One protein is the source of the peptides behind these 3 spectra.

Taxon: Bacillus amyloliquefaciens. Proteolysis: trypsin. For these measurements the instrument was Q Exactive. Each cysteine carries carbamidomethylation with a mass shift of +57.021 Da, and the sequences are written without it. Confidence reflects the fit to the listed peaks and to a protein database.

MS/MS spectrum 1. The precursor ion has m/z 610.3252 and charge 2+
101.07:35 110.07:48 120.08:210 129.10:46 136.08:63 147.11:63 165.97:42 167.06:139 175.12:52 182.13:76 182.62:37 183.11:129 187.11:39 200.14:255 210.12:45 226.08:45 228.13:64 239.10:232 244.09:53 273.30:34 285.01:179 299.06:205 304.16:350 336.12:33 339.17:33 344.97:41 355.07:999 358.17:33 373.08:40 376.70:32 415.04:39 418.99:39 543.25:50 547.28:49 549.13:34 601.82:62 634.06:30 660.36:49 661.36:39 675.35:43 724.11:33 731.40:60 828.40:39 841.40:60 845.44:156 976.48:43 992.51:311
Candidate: QVFNAIKDER
Assignment confidence: 0.99
Assigned peaks:
a1 101.07
immonium F 120.08
y1 175.12
a2 200.14
b2-H2O 210.12
b2 228.13
y2 304.16
b3-NH3 358.17
b5-NH3 543.25
y4 547.28
y5 660.36
y6 731.40
y7 845.44
y8 992.51

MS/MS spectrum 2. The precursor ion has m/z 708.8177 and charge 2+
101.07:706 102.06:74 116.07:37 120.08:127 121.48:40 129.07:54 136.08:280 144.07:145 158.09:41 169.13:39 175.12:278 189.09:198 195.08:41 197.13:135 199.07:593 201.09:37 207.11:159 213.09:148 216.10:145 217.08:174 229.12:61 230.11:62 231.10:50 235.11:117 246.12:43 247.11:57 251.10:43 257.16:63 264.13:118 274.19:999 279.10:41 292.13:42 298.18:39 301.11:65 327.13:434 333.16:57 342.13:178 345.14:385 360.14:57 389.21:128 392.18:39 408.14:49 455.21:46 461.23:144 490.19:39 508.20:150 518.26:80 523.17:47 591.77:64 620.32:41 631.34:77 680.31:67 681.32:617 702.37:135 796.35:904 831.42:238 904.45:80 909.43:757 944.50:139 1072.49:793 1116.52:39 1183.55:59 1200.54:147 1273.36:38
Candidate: DTQYIDYEDVR
Assignment confidence: 0.99
Assigned peaks:
immonium Q 101.07
immonium E 102.06
immonium Y 136.08
y1-NH3 158.09
y1 175.12
a2 189.09
b2-H2O 199.07
b2 217.08
int. ID 229.12
int. TQ 230.11
int. DY-CO 251.10
y2-NH3 257.16
int. QY-CO 264.13
y2 274.19
int. DY 279.10
int. QY 292.13
b3-H2O 327.13
b3 345.14
y3 389.21
int. YID 392.18
int. DYE 408.14
b4-H2O 490.19
b4 508.20
y4 518.26
int. DYED 523.17
y9-H2O++ 591.77
y5 681.32
y6 796.35
y7 909.43
y8 1072.49

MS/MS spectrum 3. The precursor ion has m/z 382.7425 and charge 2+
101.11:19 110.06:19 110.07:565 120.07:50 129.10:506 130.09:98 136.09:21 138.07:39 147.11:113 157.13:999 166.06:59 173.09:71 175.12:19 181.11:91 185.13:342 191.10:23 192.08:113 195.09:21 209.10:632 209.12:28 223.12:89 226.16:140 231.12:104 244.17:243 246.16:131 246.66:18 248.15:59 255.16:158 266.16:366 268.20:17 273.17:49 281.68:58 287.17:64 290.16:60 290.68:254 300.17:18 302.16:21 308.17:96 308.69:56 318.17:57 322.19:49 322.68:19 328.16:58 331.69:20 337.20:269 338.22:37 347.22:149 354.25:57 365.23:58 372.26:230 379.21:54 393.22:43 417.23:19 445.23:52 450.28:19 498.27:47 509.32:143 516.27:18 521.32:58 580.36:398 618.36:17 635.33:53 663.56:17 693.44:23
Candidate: ALAHKPK
Assignment confidence: 0.99
Assigned peaks:
immonium K 101.11
immonium H 110.07
y1-H2O 129.10
y1-NH3 130.09
y1 147.11
a2 157.13
int. AH-CO 181.11
b2 185.13
int. AH 209.10
y2-H2O 226.16
y2 244.17
y4++ 255.16
int. HK 266.16
y5++ 290.68
int. LAH 322.19
int. AHK 337.20
y6++ 347.22
y3-H2O 354.25
a4 365.23
y3 372.26
b4 393.22
int. LAHK 450.28
y4 509.32
b5 521.32
y5 580.36
y6 693.44

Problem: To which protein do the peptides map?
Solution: Serine hydroxymethyltransferase (glyA, A0AAP3YCY5).

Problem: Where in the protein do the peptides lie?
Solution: QVFNAIKDER (10-19), DTQYIDYEDVR (146-156), ALAHKPK (159-165).

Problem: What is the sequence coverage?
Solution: Of 415 residues, they cover 28 (7%).